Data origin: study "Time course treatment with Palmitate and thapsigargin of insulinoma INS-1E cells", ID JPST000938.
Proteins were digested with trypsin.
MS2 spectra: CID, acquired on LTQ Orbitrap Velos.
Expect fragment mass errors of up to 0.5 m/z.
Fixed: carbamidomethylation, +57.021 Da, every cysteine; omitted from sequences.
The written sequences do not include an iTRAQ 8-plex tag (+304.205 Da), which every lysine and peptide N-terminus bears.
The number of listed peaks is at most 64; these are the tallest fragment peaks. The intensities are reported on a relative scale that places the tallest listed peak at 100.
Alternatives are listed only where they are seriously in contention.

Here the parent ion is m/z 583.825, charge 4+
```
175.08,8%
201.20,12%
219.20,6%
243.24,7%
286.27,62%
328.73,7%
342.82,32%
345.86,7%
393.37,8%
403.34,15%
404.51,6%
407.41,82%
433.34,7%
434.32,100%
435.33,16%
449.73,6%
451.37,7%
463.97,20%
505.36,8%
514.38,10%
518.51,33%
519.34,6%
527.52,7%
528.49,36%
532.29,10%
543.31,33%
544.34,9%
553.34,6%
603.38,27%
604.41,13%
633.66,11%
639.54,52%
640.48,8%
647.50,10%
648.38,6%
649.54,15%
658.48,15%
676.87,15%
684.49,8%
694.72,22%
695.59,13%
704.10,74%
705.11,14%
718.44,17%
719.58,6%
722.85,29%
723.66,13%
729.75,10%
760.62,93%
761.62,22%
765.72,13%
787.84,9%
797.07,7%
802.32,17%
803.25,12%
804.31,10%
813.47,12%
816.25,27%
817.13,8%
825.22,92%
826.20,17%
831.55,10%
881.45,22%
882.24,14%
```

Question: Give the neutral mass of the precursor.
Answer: The value is 2331.271 Da, the product of (m/z − 1.00728) and 4.

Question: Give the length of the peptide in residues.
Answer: Its length is 14 residues.

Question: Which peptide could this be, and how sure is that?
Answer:
* EHLEIELEKAEVER (very likely)

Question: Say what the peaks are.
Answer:
m/z 175.08: y1
m/z 286.27: b2++
m/z 342.82: b3++
m/z 403.34: y3
m/z 407.41: b4++
m/z 434.32: b1
m/z 435.33: b1 13C
m/z 514.38: y4-H2O
m/z 518.51: y6++
m/z 528.49: b6++
m/z 532.29: y4
m/z 543.31: a2
m/z 553.34: b2-H2O
m/z 603.38: y5
m/z 604.41: y5 13C
m/z 639.54: y8++
m/z 649.54: b8++
m/z 684.49: b3
m/z 704.10: y9++
m/z 760.62: y10++
m/z 813.47: b4
m/z 825.22: y11++
m/z 881.45: y12++

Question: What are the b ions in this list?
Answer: b1, b2, b3, b4, b6 and b8.

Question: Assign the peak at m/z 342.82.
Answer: That peak, m/z 342.82, is b3++: the first 3 residues (EHL), charge 2+.